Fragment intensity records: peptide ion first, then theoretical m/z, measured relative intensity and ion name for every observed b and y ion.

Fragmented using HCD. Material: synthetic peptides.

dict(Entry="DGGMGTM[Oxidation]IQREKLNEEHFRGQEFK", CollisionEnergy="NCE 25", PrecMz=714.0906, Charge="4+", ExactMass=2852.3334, x=np.array([147.113, 173.056, 230.077, 294.181, 589.291, 649.666, 692.352, 710.834, 730.047, 767.376, 779.059, 812.741, 831.748, 854.060, 875.428, 894.436, 903.411]), ab=np.array([94, 65, 305, 125, 66, 45, 121, 77, 36, 119, 78, 157, 999, 228, 190, 206, 74]), annotation=["y1", "b2", "b3", "y2", "y9++", "y15+++", "y16+++", "y11++", "y17+++", "y12++", "y18+++", "y19+++", "y20+++", "b22+++", "y21+++", "y22+++", "b16++"])

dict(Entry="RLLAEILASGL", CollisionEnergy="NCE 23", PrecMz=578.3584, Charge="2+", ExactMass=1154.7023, x=np.array([132.102, 189.123, 276.155, 347.193, 405.266, 440.784, 696.440, 773.440, 809.524, 880.561, 967.594, 1024.615]), ab=np.array([719, 682, 712, 440, 523, 737, 486, 790, 645, 999, 590, 397]), annotation=["y1", "y2", "y3", "y4", "b7++", "b8++", "b6", "y8", "b7", "b8", "b9", "b10"])

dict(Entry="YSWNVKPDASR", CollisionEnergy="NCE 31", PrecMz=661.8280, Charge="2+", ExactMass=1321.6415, x=np.array([175.119, 251.103, 273.138, 333.188, 337.185, 437.182, 443.741, 448.215, 536.780, 545.268, 551.225, 580.296, 650.293, 673.363, 772.431, 886.474, 990.468, 1072.553, 1159.585]), ab=np.array([111, 77, 20, 379, 27, 47, 148, 54, 418, 999, 143, 389, 97, 730, 338, 411, 41, 123, 25]), annotation=["y1", "b2", "y5++", "y3", "y6++", "b3", "y8++", "y4", "y9++", "y5", "b4", "y10++", "b5", "y6", "y7", "y8", "b8", "y9", "y10"])

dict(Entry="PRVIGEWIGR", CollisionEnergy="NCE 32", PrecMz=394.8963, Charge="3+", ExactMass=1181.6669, x=np.array([127.584, 173.116, 175.119, 177.118, 232.140, 233.660, 254.161, 262.171, 266.156, 326.692, 345.224, 353.230, 419.732, 466.314, 523.335, 531.304, 543.314, 652.378, 660.346, 717.368, 838.457]), ab=np.array([4, 26, 248, 27, 844, 15, 379, 25, 31, 30, 999, 217, 24, 154, 418, 549, 29, 819, 52, 114, 118]), annotation=["b2++", "y3++", "y1", "b3++", "y2", "b4++", "b2", "b5++", "y4++", "b6++", "y3", "b3", "b7++", "b4", "b5", "y4", "y9++", "b6", "y5", "y6", "b7"])

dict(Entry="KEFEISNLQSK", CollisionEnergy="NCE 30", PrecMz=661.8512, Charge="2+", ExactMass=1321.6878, x=np.array([147.113, 234.145, 258.145, 362.203, 405.213, 424.711, 475.287, 481.253, 533.282, 534.256, 588.798, 589.330, 597.804, 647.340, 676.362, 734.372, 789.446, 848.415, 918.489, 961.499, 1065.557, 1089.557, 1176.589, 1194.600]), ab=np.array([136, 483, 210, 210, 151, 7, 133, 31, 14, 136, 21, 144, 6, 233, 726, 56, 482, 165, 346, 163, 999, 176, 144, 580]), annotation=["y1", "y2", "b2", "y3", "b3", "b7++", "y4", "b8++", "y9++", "b4", "b10++", "y5", "y10++", "b5", "y6", "b6", "y7", "b7", "y8", "b8", "y9", "b9", "b10", "y10"])

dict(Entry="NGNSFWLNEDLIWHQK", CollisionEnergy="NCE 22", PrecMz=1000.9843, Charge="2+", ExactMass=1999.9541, x=np.array([275.171, 286.115, 373.147, 412.230, 520.215, 598.310, 706.294, 711.394, 741.380, 814.915, 819.378, 824.478, 858.431, 915.452, 927.932, 939.505, 943.963, 1068.547, 1177.491, 1182.590, 1290.575, 1295.674, 1403.659, 1481.754, 1589.738, 1628.822, 1726.797]), ab=np.array([476, 155, 272, 690, 176, 999, 252, 431, 134, 208, 231, 281, 256, 177, 210, 304, 140, 262, 175, 915, 135, 725, 171, 765, 92, 205, 172]), annotation=["y2", "b3", "b4", "y3", "b5", "y4", "b6", "y5", "y11++", "y12++", "b7", "y6", "y13++", "y14++", "b15++", "y7", "y15++", "y8", "b10", "y9", "b11", "y10", "b12", "y11", "b13", "y12", "b14"])

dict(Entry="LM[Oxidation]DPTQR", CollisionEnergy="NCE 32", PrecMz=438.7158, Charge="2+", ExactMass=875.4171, x=np.array([175.119, 251.143, 261.127, 376.154, 382.174, 404.225, 501.278, 616.305, 763.340]), ab=np.array([132, 38, 57, 41, 18, 38, 999, 301, 93]), annotation=["y1", "y4++", "b2", "b3", "y6++", "y3", "y4", "y5", "y6"])

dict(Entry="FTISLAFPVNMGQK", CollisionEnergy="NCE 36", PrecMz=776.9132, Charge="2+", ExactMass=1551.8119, x=np.array([147.113, 249.123, 275.171, 332.193, 449.239, 463.233, 577.276, 676.345, 773.397, 920.466, 991.503, 1104.587, 1191.619]), ab=np.array([99, 299, 29, 168, 81, 281, 410, 59, 999, 384, 300, 32, 113]), annotation=["y1", "b2", "y2", "y3", "b4", "y4", "y5", "y6", "y7", "y8", "y9", "y10", "y11"])

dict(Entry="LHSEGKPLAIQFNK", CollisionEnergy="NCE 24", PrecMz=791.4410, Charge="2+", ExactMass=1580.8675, x=np.array([251.150, 261.156, 338.182, 408.224, 467.225, 524.246, 536.283, 587.833, 649.367, 652.341, 661.367, 666.370, 718.388, 720.404, 734.899, 862.478, 930.541, 933.515, 1046.599, 1058.636, 1115.657, 1174.658, 1244.700, 1321.726, 1331.732, 1435.769]), ab=np.array([970, 212, 192, 192, 207, 66, 236, 60, 137, 535, 111, 517, 230, 130, 767, 127, 898, 129, 249, 59, 273, 154, 222, 155, 999, 48]), annotation=["b2", "y2", "b3", "y3", "b4", "b5", "y4", "b11++", "y5", "b6", "b12++", "y12++", "b13++", "y6", "y13++", "b8", "y8", "b9", "b10", "y9", "y10", "b11", "y11", "b12", "y12", "b13"])

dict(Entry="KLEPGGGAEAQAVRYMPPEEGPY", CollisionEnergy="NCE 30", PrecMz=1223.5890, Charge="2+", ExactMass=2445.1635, x=np.array([242.186, 279.134, 336.155, 371.229, 465.198, 582.325, 691.293, 710.383, 788.346, 829.920, 839.426, 878.446, 910.463, 919.387, 991.494, 1038.478, 1056.015, 1084.526, 1103.000, 1133.052, 1159.542, 1208.627, 1238.551, 1408.657, 1658.832]), ab=np.array([22, 93, 46, 293, 24, 31, 100, 32, 999, 25, 63, 24, 33, 28, 143, 402, 284, 167, 43, 21, 30, 43, 64, 27, 23]), annotation=["b2", "y2", "y3", "b3", "y4", "b6", "y6", "b8", "y7", "b16++", "b9", "b17++", "b10", "y8", "b19++", "y20++", "b20++", "b21++", "y21++", "b22++", "y22++", "b13", "y10", "y12", "b16"])